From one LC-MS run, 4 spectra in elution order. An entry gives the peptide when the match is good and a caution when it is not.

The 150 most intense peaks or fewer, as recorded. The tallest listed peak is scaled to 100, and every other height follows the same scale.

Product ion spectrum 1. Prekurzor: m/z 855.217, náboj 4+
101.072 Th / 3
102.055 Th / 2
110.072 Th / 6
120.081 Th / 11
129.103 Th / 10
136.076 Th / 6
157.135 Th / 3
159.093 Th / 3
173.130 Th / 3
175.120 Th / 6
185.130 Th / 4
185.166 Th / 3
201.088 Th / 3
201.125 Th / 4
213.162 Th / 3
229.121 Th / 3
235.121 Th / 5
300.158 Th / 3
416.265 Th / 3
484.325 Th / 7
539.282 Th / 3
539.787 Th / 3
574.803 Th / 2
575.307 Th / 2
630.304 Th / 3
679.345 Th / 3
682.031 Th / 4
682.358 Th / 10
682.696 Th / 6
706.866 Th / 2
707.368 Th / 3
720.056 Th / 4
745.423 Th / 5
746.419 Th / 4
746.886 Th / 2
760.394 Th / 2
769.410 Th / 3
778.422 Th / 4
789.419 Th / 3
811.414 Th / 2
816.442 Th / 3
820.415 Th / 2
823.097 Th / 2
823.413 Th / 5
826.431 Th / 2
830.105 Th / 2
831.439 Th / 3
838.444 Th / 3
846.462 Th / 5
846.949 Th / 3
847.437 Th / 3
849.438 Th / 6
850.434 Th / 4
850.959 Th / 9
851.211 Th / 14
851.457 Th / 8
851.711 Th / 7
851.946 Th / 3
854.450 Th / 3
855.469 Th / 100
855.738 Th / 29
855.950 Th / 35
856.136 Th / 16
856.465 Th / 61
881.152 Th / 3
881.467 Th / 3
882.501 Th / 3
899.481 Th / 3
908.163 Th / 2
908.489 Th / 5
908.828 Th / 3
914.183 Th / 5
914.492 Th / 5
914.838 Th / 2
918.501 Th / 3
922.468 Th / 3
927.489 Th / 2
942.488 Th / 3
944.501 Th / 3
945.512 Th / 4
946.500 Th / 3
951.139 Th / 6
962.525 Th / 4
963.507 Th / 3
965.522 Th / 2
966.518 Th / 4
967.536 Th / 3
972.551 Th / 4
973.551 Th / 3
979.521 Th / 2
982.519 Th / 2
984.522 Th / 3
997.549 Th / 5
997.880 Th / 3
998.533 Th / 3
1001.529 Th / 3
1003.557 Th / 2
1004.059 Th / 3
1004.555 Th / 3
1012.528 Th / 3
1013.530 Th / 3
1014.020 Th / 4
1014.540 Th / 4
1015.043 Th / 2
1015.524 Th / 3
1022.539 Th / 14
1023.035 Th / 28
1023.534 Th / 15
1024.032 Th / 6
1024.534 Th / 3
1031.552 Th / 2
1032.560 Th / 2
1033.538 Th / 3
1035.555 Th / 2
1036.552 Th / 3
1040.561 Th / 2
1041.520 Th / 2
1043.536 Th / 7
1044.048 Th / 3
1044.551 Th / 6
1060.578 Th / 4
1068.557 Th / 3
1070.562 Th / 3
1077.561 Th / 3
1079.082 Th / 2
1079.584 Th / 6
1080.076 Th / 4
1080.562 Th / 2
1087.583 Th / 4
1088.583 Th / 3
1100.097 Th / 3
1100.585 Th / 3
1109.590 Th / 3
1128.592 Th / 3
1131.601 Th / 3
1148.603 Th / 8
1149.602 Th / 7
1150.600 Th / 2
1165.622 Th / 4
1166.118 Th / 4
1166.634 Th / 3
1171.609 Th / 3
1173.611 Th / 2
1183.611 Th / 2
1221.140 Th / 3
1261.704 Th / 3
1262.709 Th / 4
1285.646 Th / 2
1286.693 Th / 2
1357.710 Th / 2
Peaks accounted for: none
Leading candidate: unassigned

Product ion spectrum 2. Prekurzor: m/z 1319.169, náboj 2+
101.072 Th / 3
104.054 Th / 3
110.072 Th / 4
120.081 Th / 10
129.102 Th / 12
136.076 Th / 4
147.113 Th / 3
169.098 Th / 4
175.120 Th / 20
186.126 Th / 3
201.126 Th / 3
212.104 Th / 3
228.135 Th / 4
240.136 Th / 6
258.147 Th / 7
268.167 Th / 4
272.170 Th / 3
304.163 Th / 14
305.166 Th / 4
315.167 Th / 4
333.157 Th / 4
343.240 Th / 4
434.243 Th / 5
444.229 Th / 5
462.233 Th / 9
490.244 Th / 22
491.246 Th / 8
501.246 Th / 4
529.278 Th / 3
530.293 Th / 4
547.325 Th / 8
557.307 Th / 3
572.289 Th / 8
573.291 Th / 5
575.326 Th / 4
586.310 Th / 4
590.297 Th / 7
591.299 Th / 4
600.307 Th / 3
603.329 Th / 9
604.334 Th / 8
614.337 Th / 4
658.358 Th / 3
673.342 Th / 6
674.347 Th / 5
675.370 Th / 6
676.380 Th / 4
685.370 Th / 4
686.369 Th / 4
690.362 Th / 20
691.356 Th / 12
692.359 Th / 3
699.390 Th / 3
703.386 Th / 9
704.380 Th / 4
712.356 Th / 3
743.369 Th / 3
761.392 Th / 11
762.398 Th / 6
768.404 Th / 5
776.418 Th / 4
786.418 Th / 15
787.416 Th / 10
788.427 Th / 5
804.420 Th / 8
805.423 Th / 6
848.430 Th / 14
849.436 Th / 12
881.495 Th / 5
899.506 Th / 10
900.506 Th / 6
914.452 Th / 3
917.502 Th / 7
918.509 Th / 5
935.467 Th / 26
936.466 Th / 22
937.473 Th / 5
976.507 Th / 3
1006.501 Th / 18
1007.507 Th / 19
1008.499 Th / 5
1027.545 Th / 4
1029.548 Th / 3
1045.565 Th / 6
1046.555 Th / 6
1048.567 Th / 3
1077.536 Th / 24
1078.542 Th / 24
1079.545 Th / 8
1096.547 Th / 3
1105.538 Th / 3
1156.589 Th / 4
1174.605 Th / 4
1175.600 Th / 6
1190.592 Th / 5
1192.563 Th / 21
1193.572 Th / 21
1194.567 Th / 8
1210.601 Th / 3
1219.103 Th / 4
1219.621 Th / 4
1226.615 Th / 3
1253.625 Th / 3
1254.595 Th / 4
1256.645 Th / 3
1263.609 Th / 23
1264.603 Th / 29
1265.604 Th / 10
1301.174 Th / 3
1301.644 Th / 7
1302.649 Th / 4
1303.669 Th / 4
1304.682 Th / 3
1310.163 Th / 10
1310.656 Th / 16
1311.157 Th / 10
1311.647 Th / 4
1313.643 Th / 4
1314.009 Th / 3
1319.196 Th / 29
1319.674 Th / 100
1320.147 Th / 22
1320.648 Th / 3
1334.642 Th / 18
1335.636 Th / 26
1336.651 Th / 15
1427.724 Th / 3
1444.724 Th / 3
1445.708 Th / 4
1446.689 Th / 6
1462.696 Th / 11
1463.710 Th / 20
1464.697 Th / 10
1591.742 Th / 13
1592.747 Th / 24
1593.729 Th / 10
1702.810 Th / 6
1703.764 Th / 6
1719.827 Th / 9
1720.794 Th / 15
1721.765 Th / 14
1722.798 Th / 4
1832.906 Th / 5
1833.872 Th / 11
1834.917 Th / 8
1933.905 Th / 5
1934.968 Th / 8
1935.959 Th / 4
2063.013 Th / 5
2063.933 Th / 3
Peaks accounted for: y1 (175.120), y2 (304.163), y3 (490.244), y4 (603.329), y5 (690.362), y6 (761.392), y7 (848.430), y8 (935.467), y9 (1006.501), y10 (1077.536), y11 (1192.563), y12 (1263.609), y13 (1334.642), y14 (1462.696), y15 (1591.742), y16 (1720.794), y17 (1833.872), y20 (2063.013), y21++ (1105.538), y23++ (1190.592), y24++ (1219.103), b2 (201.126), b3 (258.147), b6 (575.326), b8 (703.386), b9 (804.420), b10 (917.502), b11 (1046.555), b12 (1175.600), b13 (1303.669), b15 (1445.708), b18 (1702.810), y4-NH3 (586.310), y5-NH3 (673.342), y16-NH3 (1703.764), y24-NH3++ (1210.601), y25-H2O++ (1253.625), b3-H2O (240.136), b6-H2O (557.307), b7-H2O (614.337), b8-H2O (685.370), b9-H2O (786.418), b10-H2O (899.506), b11-NH3 (1029.548), b15-H2O (1427.724), a6 (547.325), p-H2O++ (1310.163), internal GLG (228.135), internal SGLG (315.167), internal GFGA (333.157), imm(Q) (101.072), imm(F) (120.081), y2 isotope (305.166), y3 isotope (491.246), y5-NH3 isotope (674.347), b8-H2O isotope (686.369), y6 isotope (762.398), b9-H2O isotope (787.416), b9-H2O 2nd isotope (788.427), b9 isotope (805.423), y7 isotope (849.436), b10-H2O isotope (900.506), b10 isotope (918.509), y8 isotope (936.466), y8 2nd isotope (937.473), y9 isotope (1007.507), y10 isotope (1078.542), y10 2nd isotope (1079.545), y11 isotope (1193.572), y11 2nd isotope (1194.567), y12 isotope (1264.603), y12 2nd isotope (1265.604), b13 isotope (1304.682), p-H2O++ isotope (1310.656), p-H2O++ 2nd isotope (1311.157), p-H2O++ 3rd isotope (1311.647), y13 isotope (1335.636), y15 isotope (1592.747)
Leading candidate: ISGLGFGATLQ[Deamidated]EQAADAASSASLWER
Confidence: more likely than not
Not ruled out: ISGLGFGATLQEQAADAASSASLWER selected as M+1 [less likely]
The extra dalton could be deamidation or an isotope peak.

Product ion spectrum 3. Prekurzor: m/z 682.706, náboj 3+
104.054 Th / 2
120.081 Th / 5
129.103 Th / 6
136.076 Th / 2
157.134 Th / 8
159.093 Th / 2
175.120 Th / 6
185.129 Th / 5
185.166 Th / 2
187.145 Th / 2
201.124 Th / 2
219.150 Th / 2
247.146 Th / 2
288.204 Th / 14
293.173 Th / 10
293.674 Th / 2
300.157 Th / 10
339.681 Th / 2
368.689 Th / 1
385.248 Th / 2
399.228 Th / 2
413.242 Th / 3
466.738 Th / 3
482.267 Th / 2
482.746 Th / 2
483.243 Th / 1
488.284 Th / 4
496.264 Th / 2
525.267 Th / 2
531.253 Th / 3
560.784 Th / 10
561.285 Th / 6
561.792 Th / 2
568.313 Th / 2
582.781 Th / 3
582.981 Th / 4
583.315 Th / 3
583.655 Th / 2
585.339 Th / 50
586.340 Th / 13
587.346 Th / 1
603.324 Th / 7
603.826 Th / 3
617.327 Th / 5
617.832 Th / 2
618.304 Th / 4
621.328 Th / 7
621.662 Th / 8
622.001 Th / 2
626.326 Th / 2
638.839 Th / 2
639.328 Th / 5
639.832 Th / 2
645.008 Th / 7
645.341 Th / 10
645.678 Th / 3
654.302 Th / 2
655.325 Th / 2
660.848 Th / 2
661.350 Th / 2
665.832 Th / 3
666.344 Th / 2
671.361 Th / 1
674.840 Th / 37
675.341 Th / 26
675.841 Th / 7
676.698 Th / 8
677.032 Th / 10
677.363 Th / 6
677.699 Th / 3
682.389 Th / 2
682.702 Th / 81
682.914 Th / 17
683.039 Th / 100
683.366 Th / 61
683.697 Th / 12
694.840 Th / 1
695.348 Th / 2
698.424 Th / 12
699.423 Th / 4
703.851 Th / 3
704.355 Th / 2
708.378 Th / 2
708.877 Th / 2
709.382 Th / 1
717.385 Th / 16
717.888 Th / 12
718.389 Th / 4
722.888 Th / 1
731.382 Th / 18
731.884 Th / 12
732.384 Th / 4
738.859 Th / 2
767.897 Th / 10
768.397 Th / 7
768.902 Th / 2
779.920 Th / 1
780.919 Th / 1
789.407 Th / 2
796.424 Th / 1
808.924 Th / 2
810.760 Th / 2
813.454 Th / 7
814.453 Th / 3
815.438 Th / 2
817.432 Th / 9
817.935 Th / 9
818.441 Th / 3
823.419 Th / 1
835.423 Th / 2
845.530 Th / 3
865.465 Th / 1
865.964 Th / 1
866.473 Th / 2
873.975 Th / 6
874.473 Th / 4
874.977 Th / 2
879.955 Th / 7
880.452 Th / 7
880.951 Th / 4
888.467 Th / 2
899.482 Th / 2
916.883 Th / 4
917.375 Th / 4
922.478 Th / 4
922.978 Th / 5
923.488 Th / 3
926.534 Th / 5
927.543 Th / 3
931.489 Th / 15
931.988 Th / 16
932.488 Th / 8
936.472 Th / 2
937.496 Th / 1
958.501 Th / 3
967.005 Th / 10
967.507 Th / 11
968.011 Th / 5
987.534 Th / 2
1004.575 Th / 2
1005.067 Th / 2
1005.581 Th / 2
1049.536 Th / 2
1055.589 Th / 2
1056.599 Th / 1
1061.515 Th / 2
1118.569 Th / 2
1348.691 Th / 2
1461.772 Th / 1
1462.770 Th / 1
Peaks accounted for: none
Leading candidate: unidentified

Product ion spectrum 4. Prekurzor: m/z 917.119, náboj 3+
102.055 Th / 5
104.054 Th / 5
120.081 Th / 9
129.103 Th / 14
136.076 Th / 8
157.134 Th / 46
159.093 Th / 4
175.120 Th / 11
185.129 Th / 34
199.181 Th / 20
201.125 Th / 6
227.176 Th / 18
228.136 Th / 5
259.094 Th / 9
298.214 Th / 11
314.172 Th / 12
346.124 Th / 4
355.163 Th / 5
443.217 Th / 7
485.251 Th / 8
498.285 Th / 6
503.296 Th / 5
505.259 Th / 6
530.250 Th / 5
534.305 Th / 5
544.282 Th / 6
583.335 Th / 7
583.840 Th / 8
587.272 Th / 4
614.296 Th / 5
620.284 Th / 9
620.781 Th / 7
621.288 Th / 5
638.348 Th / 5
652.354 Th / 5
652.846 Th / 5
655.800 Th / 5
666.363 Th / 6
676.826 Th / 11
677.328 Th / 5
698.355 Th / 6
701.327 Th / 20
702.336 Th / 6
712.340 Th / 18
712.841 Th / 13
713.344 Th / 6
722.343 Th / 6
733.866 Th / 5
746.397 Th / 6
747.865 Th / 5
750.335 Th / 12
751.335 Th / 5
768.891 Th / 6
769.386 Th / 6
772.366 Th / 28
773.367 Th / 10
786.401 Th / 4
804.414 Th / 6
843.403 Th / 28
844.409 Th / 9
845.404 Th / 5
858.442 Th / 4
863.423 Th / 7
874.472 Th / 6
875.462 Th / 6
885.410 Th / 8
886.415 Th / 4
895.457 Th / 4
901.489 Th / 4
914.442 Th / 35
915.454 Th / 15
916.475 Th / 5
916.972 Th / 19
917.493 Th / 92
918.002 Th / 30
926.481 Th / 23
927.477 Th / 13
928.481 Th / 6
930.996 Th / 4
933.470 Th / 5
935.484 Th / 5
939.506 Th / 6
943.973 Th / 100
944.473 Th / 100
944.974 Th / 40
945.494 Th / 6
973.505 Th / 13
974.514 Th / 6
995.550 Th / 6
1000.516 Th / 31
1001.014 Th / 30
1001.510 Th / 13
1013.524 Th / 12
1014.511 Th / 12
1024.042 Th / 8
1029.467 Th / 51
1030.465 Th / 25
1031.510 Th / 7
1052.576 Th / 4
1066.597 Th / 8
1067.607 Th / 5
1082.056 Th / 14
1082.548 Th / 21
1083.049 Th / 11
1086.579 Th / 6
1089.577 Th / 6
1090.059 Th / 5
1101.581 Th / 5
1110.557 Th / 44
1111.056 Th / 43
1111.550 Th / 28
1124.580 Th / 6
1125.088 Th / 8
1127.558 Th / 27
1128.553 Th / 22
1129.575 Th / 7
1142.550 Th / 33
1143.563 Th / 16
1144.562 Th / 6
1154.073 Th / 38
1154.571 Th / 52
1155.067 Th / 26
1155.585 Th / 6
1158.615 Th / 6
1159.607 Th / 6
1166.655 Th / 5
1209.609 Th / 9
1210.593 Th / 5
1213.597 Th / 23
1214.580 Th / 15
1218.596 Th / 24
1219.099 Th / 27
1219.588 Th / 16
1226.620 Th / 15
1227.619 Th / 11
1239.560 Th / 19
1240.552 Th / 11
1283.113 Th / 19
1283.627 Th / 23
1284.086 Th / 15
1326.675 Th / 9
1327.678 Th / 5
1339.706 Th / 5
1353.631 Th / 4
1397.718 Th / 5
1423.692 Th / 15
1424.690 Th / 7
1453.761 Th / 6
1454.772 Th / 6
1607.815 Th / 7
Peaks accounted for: y1 (175.120), y3 (485.251), y4 (614.296), y5 (701.327), y6 (772.366), y7 (843.403), y8 (914.442), y9 (1029.467), y10 (1142.550), y11 (1213.597), y12 (1326.675), y13 (1397.718), y17++ (895.457), y18++ (943.973), y19++ (1000.516), y20++ (1082.056), y21++ (1110.557), y22++ (1154.073), y23++ (1218.596), y24++ (1283.113), b2 (185.129), b3 (314.172), b4 (443.217), b5 (530.250), b6 (587.272), b7 (750.335), b8 (863.423), b12 (1239.560), b14 (1423.692), b16 (1607.815), y23-H2O++ (1209.609), a2 (157.134), a7 (722.343), internal EE (259.094), internal IAL (298.214), internal EES (346.124), imm(E) (102.055), imm(F) (120.081), imm(Y) (136.076), y5 isotope (702.336), b7 isotope (751.335), y6 isotope (773.367), y7 isotope (844.409), y18++ isotope (944.473), y18++ 2nd isotope (944.974), y19++ isotope (1001.014), y19++ 2nd isotope (1001.510), y9 isotope (1030.465), y20++ isotope (1082.548), y20++ 2nd isotope (1083.049), y21++ isotope (1111.056), y21++ 2nd isotope (1111.550), y10 isotope (1143.563), y10 2nd isotope (1144.562), y22++ isotope (1154.571), y22++ 2nd isotope (1155.067), y23++ isotope (1219.099), y12 isotope (1327.678), b14 isotope (1424.690)
Leading candidate: AIEESGYIPGAEIALAIDAAASEFYR with a sodium ion in place of a proton (+21.982 Da); the site is not settled
Confidence: highly likely

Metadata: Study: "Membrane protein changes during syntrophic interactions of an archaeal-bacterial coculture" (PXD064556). The study covers Nitratidesulfovibrio vulgaris str. Hildenborough and Methanococcus maripaludis S2. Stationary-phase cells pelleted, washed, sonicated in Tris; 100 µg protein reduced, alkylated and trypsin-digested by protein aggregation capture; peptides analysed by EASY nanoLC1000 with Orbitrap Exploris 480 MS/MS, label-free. The sample: material: whole cells; medium: CCMA medium, anaerobic, 37 °C; time: stationary phase. Proteins were digested with trypsin. Acquisition details: instrument Orbitrap Exploris 480, fragmentation HCD.